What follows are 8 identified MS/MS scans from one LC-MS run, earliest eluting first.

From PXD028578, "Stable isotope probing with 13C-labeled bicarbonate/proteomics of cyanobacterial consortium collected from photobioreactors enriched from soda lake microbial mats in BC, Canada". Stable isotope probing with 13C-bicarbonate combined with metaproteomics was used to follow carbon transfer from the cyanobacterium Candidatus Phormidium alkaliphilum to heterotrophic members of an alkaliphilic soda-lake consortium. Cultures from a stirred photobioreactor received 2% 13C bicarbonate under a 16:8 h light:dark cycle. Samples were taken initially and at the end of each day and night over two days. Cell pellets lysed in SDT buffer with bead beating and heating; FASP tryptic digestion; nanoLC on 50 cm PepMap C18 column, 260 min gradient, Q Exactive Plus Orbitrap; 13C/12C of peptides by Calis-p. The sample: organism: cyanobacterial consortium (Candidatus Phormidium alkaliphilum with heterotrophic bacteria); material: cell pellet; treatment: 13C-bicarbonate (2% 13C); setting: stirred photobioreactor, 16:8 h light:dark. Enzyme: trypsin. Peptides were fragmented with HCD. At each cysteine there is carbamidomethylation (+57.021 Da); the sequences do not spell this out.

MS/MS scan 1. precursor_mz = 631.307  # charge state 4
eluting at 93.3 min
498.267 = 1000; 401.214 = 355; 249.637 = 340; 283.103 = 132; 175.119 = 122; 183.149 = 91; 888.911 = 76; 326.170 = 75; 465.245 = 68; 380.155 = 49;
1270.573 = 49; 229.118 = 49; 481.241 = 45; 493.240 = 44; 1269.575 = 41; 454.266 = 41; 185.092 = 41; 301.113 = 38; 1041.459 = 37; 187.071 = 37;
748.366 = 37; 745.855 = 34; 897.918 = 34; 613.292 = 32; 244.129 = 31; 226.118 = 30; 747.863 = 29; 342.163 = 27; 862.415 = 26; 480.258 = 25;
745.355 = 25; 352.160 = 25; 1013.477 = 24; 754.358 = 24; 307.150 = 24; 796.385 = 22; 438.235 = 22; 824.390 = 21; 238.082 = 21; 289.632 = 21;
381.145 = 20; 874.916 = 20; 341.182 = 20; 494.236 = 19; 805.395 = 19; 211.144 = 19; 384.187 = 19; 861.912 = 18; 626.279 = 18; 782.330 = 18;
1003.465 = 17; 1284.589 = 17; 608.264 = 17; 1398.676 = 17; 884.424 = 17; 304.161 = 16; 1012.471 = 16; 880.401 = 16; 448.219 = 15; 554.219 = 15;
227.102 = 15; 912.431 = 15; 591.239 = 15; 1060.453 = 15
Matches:
* EGNPIDKPIYNHETGELDPPER isolated at M+2 | probable
Interpreted peaks:
498.267 = 1000 y4; 401.214 = 355 y3; 249.637 = 340 y4²⁺; 283.103 = 132 b3-H2O; 175.119 = 122 y1; 183.149 = 91 int(PI-CO); 888.911 = 76 b16-H2O²⁺; 326.170 = 75 int(PID); 465.245 = 68 unassigned; 380.155 = 49 b4-H2O;
1270.573 = 49 unassigned; 229.118 = 49 int(ID); 481.241 = 45 y4-NH3; 493.240 = 44 b5-H2O; 1269.575 = 41 unassigned; 454.266 = 41 int(PIDK); 185.092 = 41 unassigned; 301.113 = 38 b3; 1041.459 = 37 unassigned; 187.071 = 37 b2;
748.366 = 37 unassigned; 745.855 = 34 b13-NH3²⁺; 897.918 = 34 b16²⁺; 613.292 = 32 y5; 244.129 = 31 int(DK); 226.118 = 30 unassigned; 747.863 = 29 unassigned; 342.163 = 27 unassigned; 862.415 = 26 unassigned; 480.258 = 25 y4-H2O;
745.355 = 25 b13-H2O²⁺; 352.160 = 25 unassigned; 1013.477 = 24 unassigned; 754.358 = 24 unassigned; 307.150 = 24 y5²⁺; 796.385 = 22 unassigned; 438.235 = 22 unassigned; 824.390 = 21 b15-H2O²⁺; 238.082 = 21 unassigned; 289.632 = 21 unassigned;
381.145 = 20 unassigned; 874.916 = 20 y15-H2O²⁺; 341.182 = 20 int(DKP); 494.236 = 19 unassigned; 805.395 = 19 unassigned; 211.144 = 19 int(PI); 384.187 = 19 y3-NH3; 861.912 = 18 unassigned; 626.279 = 18 b6; 782.330 = 18 unassigned;
1003.465 = 17 b18-NH3²⁺; 1284.589 = 17 unassigned; 608.264 = 17 b6-H2O; 1398.676 = 17 unassigned; 884.424 = 17 unassigned; 304.161 = 16 y2; 1012.471 = 16 unassigned; 880.401 = 16 unassigned; 448.219 = 15 unassigned; 554.219 = 15 unassigned;
227.102 = 15 int(PE); 912.431 = 15 unassigned; 591.239 = 15 unassigned; 1060.453 = 15 unassigned

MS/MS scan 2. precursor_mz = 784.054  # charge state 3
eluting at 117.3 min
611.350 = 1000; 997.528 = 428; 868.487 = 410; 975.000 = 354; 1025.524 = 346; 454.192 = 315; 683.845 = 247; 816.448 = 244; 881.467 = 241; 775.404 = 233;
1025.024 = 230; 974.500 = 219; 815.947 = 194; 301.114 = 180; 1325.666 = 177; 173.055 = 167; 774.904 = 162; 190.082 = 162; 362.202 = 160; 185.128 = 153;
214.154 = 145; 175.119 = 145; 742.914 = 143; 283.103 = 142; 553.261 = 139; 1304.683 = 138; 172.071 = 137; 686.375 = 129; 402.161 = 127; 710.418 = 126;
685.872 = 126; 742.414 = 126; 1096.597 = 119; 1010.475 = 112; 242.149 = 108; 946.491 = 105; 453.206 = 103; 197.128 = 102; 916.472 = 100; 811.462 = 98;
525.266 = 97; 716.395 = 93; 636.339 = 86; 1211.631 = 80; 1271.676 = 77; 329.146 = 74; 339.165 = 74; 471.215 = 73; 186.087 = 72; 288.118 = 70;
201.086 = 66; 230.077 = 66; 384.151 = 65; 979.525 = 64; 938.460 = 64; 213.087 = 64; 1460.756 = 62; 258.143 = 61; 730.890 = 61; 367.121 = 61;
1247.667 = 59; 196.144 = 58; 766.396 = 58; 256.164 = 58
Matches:
* DGQTGEMFIVQARPETVQSQK isolated at M+1 | confident
Interpreted peaks:
611.350 = 1000 unassigned; 997.528 = 428 unassigned; 868.487 = 410 unassigned; 975.000 = 354 y17²⁺ isotope; 1025.524 = 346 y18²⁺ isotope; 454.192 = 315 unassigned; 683.845 = 247 unassigned; 816.448 = 244 y14²⁺ isotope; 881.467 = 241 y15²⁺; 775.404 = 233 unassigned;
1025.024 = 230 y18²⁺; 974.500 = 219 y17²⁺; 815.947 = 194 y14²⁺; 301.114 = 180 b3; 1325.666 = 177 unassigned; 173.055 = 167 b2; 774.904 = 162 unassigned; 190.082 = 162 unassigned; 362.202 = 160 y3; 185.128 = 153 unassigned;
214.154 = 145 unassigned; 175.119 = 145 unassigned; 742.914 = 143 y13²⁺ isotope; 283.103 = 142 b3-H2O; 553.261 = 139 unassigned; 1304.683 = 138 unassigned; 172.071 = 137 unassigned; 686.375 = 129 y12²⁺ isotope; 402.161 = 127 b4; 710.418 = 126 unassigned;
685.872 = 126 y12²⁺; 742.414 = 126 y13²⁺; 1096.597 = 119 unassigned; 1010.475 = 112 unassigned; 242.149 = 108 unassigned; 946.491 = 105 unassigned; 453.206 = 103 unassigned; 197.128 = 102 unassigned; 916.472 = 100 y8; 811.462 = 98 unassigned;
525.266 = 97 unassigned; 716.395 = 93 unassigned; 636.339 = 86 y11²⁺; 1211.631 = 80 unassigned; 1271.676 = 77 y11; 329.146 = 74 unassigned; 339.165 = 74 unassigned; 471.215 = 73 unassigned; 186.087 = 72 unassigned; 288.118 = 70 int(TGE);
201.086 = 66 unassigned; 230.077 = 66 unassigned; 384.151 = 65 b4-H2O; 979.525 = 64 unassigned; 938.460 = 64 unassigned; 213.087 = 64 unassigned; 1460.756 = 62 unassigned; 258.143 = 61 y2-NH3; 730.890 = 61 unassigned; 367.121 = 61 unassigned;
1247.667 = 59 unassigned; 196.144 = 58 unassigned; 766.396 = 58 unassigned; 256.164 = 58 unassigned

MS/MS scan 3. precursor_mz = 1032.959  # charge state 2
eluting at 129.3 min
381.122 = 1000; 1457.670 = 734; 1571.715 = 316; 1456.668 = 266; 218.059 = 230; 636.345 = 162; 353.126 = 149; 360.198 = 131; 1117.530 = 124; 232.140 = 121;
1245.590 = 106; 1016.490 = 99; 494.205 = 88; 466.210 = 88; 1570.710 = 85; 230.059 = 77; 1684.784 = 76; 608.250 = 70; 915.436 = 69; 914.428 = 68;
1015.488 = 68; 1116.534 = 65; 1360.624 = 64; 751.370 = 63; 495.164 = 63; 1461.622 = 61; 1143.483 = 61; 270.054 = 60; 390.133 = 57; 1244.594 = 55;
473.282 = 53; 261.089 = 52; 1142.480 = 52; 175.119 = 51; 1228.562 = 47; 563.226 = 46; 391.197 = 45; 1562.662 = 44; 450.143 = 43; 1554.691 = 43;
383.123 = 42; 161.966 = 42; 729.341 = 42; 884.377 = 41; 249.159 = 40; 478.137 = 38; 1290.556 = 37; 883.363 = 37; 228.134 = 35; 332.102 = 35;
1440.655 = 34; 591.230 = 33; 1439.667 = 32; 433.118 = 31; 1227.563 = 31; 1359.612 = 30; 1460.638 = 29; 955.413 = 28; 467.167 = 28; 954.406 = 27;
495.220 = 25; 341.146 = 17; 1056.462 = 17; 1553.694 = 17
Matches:
* CGYINPDQTTYDYIQGR isolated at M+1 | confident
Interpreted peaks:
381.122 = 1000 b3; 1457.670 = 734 y12 isotope; 1571.715 = 316 y13 isotope; 1456.668 = 266 y12; 218.059 = 230 b2; 636.345 = 162 y5; 353.126 = 149 a3; 360.198 = 131 y3; 1117.530 = 124 y9 isotope; 232.140 = 121 y2;
1245.590 = 106 y10 isotope; 1016.490 = 99 y8 isotope; 494.205 = 88 b4; 466.210 = 88 a4; 1570.710 = 85 y13; 230.059 = 77 unassigned; 1684.784 = 76 unassigned; 608.250 = 70 b5; 915.436 = 69 y7 isotope; 914.428 = 68 y7;
1015.488 = 68 y8; 1116.534 = 65 y9; 1360.624 = 64 y11 isotope; 751.370 = 63 y6; 495.164 = 63 unassigned; 1461.622 = 61 unassigned; 1143.483 = 61 unassigned; 270.054 = 60 unassigned; 390.133 = 57 unassigned; 1244.594 = 55 y10;
473.282 = 53 y4; 261.089 = 52 unassigned; 1142.480 = 52 unassigned; 175.119 = 51 y1; 1228.562 = 47 y10-NH3 isotope; 563.226 = 46 unassigned; 391.197 = 45 int(YIN); 1562.662 = 44 unassigned; 450.143 = 43 unassigned; 1554.691 = 43 y13-NH3 isotope;
383.123 = 42 unassigned; 161.966 = 42 unassigned; 729.341 = 42 unassigned; 884.377 = 41 unassigned; 249.159 = 40 unassigned; 478.137 = 38 unassigned; 1290.556 = 37 unassigned; 883.363 = 37 unassigned; 228.134 = 35 int(IN); 332.102 = 35 unassigned;
1440.655 = 34 unassigned; 591.230 = 33 unassigned; 1439.667 = 32 unassigned; 433.118 = 31 unassigned; 1227.563 = 31 y10-NH3; 1359.612 = 30 y11; 1460.638 = 29 unassigned; 955.413 = 28 unassigned; 467.167 = 28 unassigned; 954.406 = 27 unassigned;
495.220 = 25 unassigned; 341.146 = 17 int(PDQ); 1056.462 = 17 unassigned; 1553.694 = 17 y13-NH3

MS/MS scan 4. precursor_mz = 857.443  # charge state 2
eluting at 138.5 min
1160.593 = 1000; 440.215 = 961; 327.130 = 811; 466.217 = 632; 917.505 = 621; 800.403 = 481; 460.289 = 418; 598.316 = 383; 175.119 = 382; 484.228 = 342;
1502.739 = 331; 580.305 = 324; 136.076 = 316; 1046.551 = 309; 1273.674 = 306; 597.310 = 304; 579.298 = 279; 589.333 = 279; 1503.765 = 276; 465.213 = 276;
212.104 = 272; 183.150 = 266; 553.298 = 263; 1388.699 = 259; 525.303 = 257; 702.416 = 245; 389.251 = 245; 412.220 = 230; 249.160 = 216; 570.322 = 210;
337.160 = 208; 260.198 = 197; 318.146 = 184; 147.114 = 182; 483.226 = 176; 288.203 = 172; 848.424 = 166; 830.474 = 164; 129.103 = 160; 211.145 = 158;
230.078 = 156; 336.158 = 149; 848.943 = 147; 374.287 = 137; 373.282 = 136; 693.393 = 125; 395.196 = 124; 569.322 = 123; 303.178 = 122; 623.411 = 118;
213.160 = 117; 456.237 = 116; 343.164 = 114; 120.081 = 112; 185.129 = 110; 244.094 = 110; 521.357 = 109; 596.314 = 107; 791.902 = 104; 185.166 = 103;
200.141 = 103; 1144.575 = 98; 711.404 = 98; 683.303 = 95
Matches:
* LPNDINESQLEATLR isolated at M+1 | confident
Interpreted peaks:
1160.593 = 1000 y10; 440.215 = 961 b4; 327.130 = 811 int(PND); 466.217 = 632 unassigned; 917.505 = 621 y8; 800.403 = 481 y14²⁺; 460.289 = 418 y4; 598.316 = 383 unassigned; 175.119 = 382 y1; 484.228 = 342 unassigned;
1502.739 = 331 y13; 580.305 = 324 unassigned; 136.076 = 316 unassigned; 1046.551 = 309 y9; 1273.674 = 306 y11; 597.310 = 304 unassigned; 579.298 = 279 unassigned; 589.333 = 279 y5; 1503.765 = 276 unassigned; 465.213 = 276 unassigned;
212.104 = 272 int(PN); 183.150 = 266 a2; 553.298 = 263 b5; 1388.699 = 259 y12; 525.303 = 257 a5; 702.416 = 245 y6; 389.251 = 245 y3; 412.220 = 230 a4; 249.160 = 216 unassigned; 570.322 = 210 unassigned;
337.160 = 208 unassigned; 260.198 = 197 unassigned; 318.146 = 184 unassigned; 147.114 = 182 unassigned; 483.226 = 176 unassigned; 288.203 = 172 y2; 848.424 = 166 prec-NH3²⁺; 830.474 = 164 y7; 129.103 = 160 unassigned; 211.145 = 158 b2;
230.078 = 156 int(ND); 336.158 = 149 unassigned; 848.943 = 147 unassigned; 374.287 = 137 unassigned; 373.282 = 136 unassigned; 693.393 = 125 unassigned; 395.196 = 124 unassigned; 569.322 = 123 unassigned; 303.178 = 122 unassigned; 623.411 = 118 unassigned;
213.160 = 117 unassigned; 456.237 = 116 unassigned; 343.164 = 114 int(NDI); 120.081 = 112 unassigned; 185.129 = 110 unassigned; 244.094 = 110 int(NE); 521.357 = 109 unassigned; 596.314 = 107 unassigned; 791.902 = 104 unassigned; 185.166 = 103 unassigned;
200.141 = 103 unassigned; 1144.575 = 98 unassigned; 711.404 = 98 unassigned; 683.303 = 95 int(PNDINE)

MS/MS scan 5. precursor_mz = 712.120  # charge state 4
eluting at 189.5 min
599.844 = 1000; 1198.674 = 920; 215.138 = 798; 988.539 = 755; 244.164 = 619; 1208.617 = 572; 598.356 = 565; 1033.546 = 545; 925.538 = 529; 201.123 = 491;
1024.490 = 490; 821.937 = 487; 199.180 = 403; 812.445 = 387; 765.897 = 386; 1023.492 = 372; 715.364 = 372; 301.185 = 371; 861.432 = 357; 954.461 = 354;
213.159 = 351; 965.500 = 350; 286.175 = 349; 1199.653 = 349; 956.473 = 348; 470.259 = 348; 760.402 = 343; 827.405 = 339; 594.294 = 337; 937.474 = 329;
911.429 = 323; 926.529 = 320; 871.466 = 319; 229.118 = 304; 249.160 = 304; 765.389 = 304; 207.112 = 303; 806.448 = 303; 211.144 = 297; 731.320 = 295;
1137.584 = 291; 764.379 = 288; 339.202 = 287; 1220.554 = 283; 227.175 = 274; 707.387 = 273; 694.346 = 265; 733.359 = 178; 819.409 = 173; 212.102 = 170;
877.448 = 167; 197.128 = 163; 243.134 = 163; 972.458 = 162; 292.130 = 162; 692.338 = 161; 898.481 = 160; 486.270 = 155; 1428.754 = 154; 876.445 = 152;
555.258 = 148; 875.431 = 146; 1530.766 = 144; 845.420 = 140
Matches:
* SATQNAASIAGMVLTTECIIVDKPEPK isolated at M+1 | probable
Interpreted peaks:
599.844 = 1000 unassigned; 1198.674 = 920 unassigned; 215.138 = 798 unassigned; 988.539 = 755 unassigned; 244.164 = 619 y2; 1208.617 = 572 unassigned; 598.356 = 565 y5; 1033.546 = 545 unassigned; 925.538 = 529 y8; 201.123 = 491 unassigned;
1024.490 = 490 unassigned; 821.937 = 487 y14²⁺; 199.180 = 403 unassigned; 812.445 = 387 y7; 765.897 = 386 y13²⁺ isotope; 1023.492 = 372 unassigned; 715.364 = 372 unassigned; 301.185 = 371 unassigned; 861.432 = 357 unassigned; 954.461 = 354 b11-H2O;
213.159 = 351 unassigned; 965.500 = 350 y17²⁺; 286.175 = 349 unassigned; 1199.653 = 349 unassigned; 956.473 = 348 unassigned; 470.259 = 348 y4; 760.402 = 343 unassigned; 827.405 = 339 b9-NH3; 594.294 = 337 unassigned; 937.474 = 329 unassigned;
911.429 = 323 unassigned; 926.529 = 320 unassigned; 871.466 = 319 y15²⁺; 229.118 = 304 unassigned; 249.160 = 304 unassigned; 765.389 = 304 y13²⁺; 207.112 = 303 unassigned; 806.448 = 303 unassigned; 211.144 = 297 unassigned; 731.320 = 295 b8;
1137.584 = 291 unassigned; 764.379 = 288 unassigned; 339.202 = 287 unassigned; 1220.554 = 283 unassigned; 227.175 = 274 unassigned; 707.387 = 273 unassigned; 694.346 = 265 unassigned; 733.359 = 178 unassigned; 819.409 = 173 unassigned; 212.102 = 170 unassigned;
877.448 = 167 unassigned; 197.128 = 163 unassigned; 243.134 = 163 unassigned; 972.458 = 162 b11; 292.130 = 162 unassigned; 692.338 = 161 unassigned; 898.481 = 160 unassigned; 486.270 = 155 int(CIIV); 1428.754 = 154 y12; 876.445 = 152 unassigned;
555.258 = 148 b6-H2O; 875.431 = 146 unassigned; 1530.766 = 144 unassigned; 845.420 = 140 unassigned

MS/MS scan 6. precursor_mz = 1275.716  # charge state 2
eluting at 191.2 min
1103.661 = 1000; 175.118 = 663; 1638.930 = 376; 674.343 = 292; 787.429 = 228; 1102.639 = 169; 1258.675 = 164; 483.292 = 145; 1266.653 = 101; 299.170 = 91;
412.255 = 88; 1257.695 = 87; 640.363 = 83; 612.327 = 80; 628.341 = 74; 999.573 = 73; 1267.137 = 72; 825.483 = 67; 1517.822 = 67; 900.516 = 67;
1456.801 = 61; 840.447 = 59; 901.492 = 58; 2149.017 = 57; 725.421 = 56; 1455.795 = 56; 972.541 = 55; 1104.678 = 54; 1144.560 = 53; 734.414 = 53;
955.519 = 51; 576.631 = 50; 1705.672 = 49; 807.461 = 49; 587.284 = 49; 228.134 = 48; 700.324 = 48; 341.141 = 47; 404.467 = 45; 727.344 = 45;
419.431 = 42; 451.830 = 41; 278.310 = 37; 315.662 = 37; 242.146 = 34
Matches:
* AINIALDEAPKDSLVVILPESVSR isolated at M+1 | probable
Interpreted peaks:
1103.661 = 1000 unassigned; 175.118 = 663 y1; 1638.930 = 376 y15; 674.343 = 292 y6; 787.429 = 228 y7; 1102.639 = 169 unassigned; 1258.675 = 164 unassigned; 483.292 = 145 b5; 1266.653 = 101 unassigned; 299.170 = 91 b3;
412.255 = 88 b4; 1257.695 = 87 unassigned; 640.363 = 83 int(PKDSLV); 612.327 = 80 unassigned; 628.341 = 74 unassigned; 999.573 = 73 y9; 1267.137 = 72 unassigned; 825.483 = 67 unassigned; 1517.822 = 67 unassigned; 900.516 = 67 y8;
1456.801 = 61 unassigned; 840.447 = 59 b8; 901.492 = 58 unassigned; 2149.017 = 57 unassigned; 725.421 = 56 unassigned; 1455.795 = 56 unassigned; 972.541 = 55 unassigned; 1104.678 = 54 unassigned; 1144.560 = 53 unassigned; 734.414 = 53 unassigned;
955.519 = 51 unassigned; 576.631 = 50 unassigned; 1705.672 = 49 unassigned; 807.461 = 49 unassigned; 587.284 = 49 unassigned; 228.134 = 48 unassigned; 700.324 = 48 unassigned; 341.141 = 47 unassigned; 404.467 = 45 unassigned; 727.344 = 45 unassigned;
419.431 = 42 unassigned; 451.830 = 41 unassigned; 278.310 = 37 unassigned; 315.662 = 37 unassigned; 242.146 = 34 unassigned

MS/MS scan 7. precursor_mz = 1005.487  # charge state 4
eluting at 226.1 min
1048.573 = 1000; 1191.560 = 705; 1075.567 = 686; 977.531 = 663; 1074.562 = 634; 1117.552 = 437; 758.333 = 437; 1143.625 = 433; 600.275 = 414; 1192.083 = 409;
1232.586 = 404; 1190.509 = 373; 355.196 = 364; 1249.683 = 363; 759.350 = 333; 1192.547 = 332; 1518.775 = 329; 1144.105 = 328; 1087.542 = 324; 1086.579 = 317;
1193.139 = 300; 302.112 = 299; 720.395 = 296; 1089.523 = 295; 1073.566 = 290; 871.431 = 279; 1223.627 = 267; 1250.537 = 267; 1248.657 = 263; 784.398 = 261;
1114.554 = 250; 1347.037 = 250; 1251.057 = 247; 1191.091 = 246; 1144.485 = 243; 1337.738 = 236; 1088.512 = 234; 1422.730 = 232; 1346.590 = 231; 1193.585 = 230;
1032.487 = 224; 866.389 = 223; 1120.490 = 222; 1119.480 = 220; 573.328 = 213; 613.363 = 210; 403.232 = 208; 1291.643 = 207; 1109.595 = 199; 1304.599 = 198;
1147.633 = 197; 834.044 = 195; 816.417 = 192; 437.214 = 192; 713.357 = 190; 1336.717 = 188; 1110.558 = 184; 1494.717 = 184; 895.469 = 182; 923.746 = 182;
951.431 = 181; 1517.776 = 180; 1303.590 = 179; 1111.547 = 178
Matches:
* DVGFTHEDFAALLDKYDYHFNPGDTVAGTVFSIEPK isolated at M+3 | probable
Interpreted peaks:
1048.573 = 1000 y10; 1191.560 = 705 unassigned; 1075.567 = 686 unassigned; 977.531 = 663 y9; 1074.562 = 634 unassigned; 1117.552 = 437 unassigned; 758.333 = 437 unassigned; 1143.625 = 433 unassigned; 600.275 = 414 unassigned; 1192.083 = 409 unassigned;
1232.586 = 404 unassigned; 1190.509 = 373 b11; 355.196 = 364 y3-H2O; 1249.683 = 363 unassigned; 759.350 = 333 unassigned; 1192.547 = 332 unassigned; 1518.775 = 329 y15 isotope; 1144.105 = 328 unassigned; 1087.542 = 324 unassigned; 1086.579 = 317 unassigned;
1193.139 = 300 unassigned; 302.112 = 299 unassigned; 720.395 = 296 y6; 1089.523 = 295 unassigned; 1073.566 = 290 unassigned; 871.431 = 279 unassigned; 1223.627 = 267 unassigned; 1250.537 = 267 unassigned; 1248.657 = 263 unassigned; 784.398 = 261 unassigned;
1114.554 = 250 unassigned; 1347.037 = 250 unassigned; 1251.057 = 247 unassigned; 1191.091 = 246 unassigned; 1144.485 = 243 unassigned; 1337.738 = 236 unassigned; 1088.512 = 234 y20-H2O²⁺; 1422.730 = 232 unassigned; 1346.590 = 231 unassigned; 1193.585 = 230 unassigned;
1032.487 = 224 unassigned; 866.389 = 223 unassigned; 1120.490 = 222 b10 isotope; 1119.480 = 220 b10; 573.328 = 213 y5; 613.363 = 210 unassigned; 403.232 = 208 int(FAAL); 1291.643 = 207 unassigned; 1109.595 = 199 unassigned; 1304.599 = 198 b12 isotope;
1147.633 = 197 y11; 834.044 = 195 unassigned; 816.417 = 192 y16²⁺; 437.214 = 192 unassigned; 713.357 = 190 unassigned; 1336.717 = 188 unassigned; 1110.558 = 184 unassigned; 1494.717 = 184 unassigned; 895.469 = 182 unassigned; 923.746 = 182 unassigned;
951.431 = 181 unassigned; 1517.776 = 180 y15; 1303.590 = 179 b12; 1111.547 = 178 unassigned

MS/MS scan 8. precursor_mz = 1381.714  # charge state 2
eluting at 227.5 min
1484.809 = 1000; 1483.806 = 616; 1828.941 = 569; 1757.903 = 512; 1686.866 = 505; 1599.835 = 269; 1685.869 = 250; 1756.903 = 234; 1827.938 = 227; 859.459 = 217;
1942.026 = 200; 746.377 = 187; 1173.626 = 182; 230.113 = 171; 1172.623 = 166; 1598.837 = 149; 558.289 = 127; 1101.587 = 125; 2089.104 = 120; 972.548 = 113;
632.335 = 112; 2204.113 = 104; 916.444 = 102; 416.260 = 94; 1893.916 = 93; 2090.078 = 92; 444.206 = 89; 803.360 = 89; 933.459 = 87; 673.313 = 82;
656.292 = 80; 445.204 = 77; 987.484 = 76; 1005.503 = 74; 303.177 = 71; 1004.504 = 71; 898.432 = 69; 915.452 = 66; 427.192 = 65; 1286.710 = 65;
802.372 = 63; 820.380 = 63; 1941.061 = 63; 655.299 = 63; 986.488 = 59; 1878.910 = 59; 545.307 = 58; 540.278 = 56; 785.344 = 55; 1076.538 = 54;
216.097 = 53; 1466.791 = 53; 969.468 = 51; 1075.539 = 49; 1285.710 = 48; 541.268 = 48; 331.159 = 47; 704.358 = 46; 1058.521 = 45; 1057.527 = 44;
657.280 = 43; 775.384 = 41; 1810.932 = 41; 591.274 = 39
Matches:
* TQTNLDFLAASDPTLAEILNSELQR isolated at M+2 | confident
Interpreted peaks:
1484.809 = 1000 y13 isotope; 1483.806 = 616 y13; 1828.941 = 569 y17 isotope; 1757.903 = 512 y16 isotope; 1686.866 = 505 y15 isotope; 1599.835 = 269 y14 isotope; 1685.869 = 250 y15; 1756.903 = 234 y16; 1827.938 = 227 y17; 859.459 = 217 y7;
1942.026 = 200 unassigned; 746.377 = 187 y6; 1173.626 = 182 y10 isotope; 230.113 = 171 b2; 1172.623 = 166 y10; 1598.837 = 149 y14; 558.289 = 127 b5; 1101.587 = 125 y9; 2089.104 = 120 unassigned; 972.548 = 113 y8;
632.335 = 112 y5; 2204.113 = 104 unassigned; 916.444 = 102 b8-NH3; 416.260 = 94 y3; 1893.916 = 93 unassigned; 2090.078 = 92 unassigned; 444.206 = 89 int(TNLD); 803.360 = 89 b7-NH3; 933.459 = 87 b8; 673.313 = 82 b6;
656.292 = 80 b6-NH3; 445.204 = 77 b4; 987.484 = 76 b9-NH3; 1005.503 = 74 b9 isotope; 303.177 = 71 y2; 1004.504 = 71 b9; 898.432 = 69 unassigned; 915.452 = 66 b8-H2O; 427.192 = 65 b4-H2O; 1286.710 = 65 y11 isotope;
802.372 = 63 b7-H2O; 820.380 = 63 b7; 1941.061 = 63 unassigned; 655.299 = 63 b6-H2O; 986.488 = 59 b9-H2O; 1878.910 = 59 unassigned; 545.307 = 58 y4; 540.278 = 56 b5-H2O; 785.344 = 55 unassigned; 1076.538 = 54 b10 isotope;
216.097 = 53 int(TN); 1466.791 = 53 y13-NH3; 969.468 = 51 unassigned; 1075.539 = 49 b10; 1285.710 = 48 y11; 541.268 = 48 unassigned; 331.159 = 47 b3; 704.358 = 46 unassigned; 1058.521 = 45 b10-NH3; 1057.527 = 44 b10-H2O;
657.280 = 43 unassigned; 775.384 = 41 unassigned; 1810.932 = 41 unassigned; 591.274 = 39 unassigned